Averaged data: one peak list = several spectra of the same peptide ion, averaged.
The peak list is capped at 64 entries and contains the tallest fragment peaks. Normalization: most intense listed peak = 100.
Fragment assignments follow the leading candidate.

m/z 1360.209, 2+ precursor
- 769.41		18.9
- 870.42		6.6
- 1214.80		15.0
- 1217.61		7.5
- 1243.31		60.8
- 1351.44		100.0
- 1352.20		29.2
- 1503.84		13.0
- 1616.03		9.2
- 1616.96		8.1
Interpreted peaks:
ion	m/z
y7+	769.41
b23-H2O++	1214.80
b11+	1217.61
y23++	1243.31
parent-H2O++	1351.44
y15+	1616.03
y15+ M+1	1616.96
Ranked matches:
- HPHISGVNFDLPHVISEAPPFPGVR, tentative, 60%

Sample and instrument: The origin of the sample is Zea mays. Frag. method: HCD. The fragment scans are low resolution (about ±0.5 m/z).